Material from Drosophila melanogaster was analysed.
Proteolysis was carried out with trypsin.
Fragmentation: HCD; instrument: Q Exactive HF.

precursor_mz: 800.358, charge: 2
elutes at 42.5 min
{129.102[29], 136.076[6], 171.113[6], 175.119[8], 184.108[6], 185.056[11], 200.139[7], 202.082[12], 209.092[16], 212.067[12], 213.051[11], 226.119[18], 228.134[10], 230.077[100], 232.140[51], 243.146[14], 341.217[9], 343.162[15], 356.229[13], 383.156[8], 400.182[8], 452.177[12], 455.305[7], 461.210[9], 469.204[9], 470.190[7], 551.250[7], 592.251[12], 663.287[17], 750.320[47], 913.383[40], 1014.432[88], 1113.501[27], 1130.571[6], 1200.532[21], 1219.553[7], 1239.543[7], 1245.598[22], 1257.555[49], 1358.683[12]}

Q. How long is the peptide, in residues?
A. 15 residues long.

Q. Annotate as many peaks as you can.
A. 175.119 -> y1 +R, 232.140 -> y2 +G, 461.210 -> y4 +ND, 592.251 -> y5 +M, 663.287 -> y6 +A, 750.320 -> y7 +S, 913.383 -> y8 +Y, 1014.432 -> y9 +T, 1113.501 -> y10 +V, 1200.532 -> y11 +S, 1257.555 -> y12 +G, 230.077 -> b2 +DN, 343.162 -> b3 +L, 400.182 -> b4 +G, 1239.543 -> y12-H2O, 212.067 -> b2-H2O, 213.051 -> b2-NH3, 383.156 -> b4-NH3, 469.204 -> b5-H2O, 470.190 -> b5-NH3, 202.082 -> a2, 171.113 -> LG internal, 200.139 -> NL-CO internal, 228.134 -> NL internal, 136.076 -> immonium Y

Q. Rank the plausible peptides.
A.
  DNLGSVTYSAMNDGR (high, 99%)

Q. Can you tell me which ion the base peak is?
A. Assignment for m/z 230.077: b2, i.e. the first 2 residues (DN), charge 1+.

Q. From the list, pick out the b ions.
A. b2, b3 and b4.

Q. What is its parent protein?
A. Protein lingerer (lig, Q86S05), residues 1096 to 1110.

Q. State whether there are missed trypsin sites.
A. Missed cleavages: none.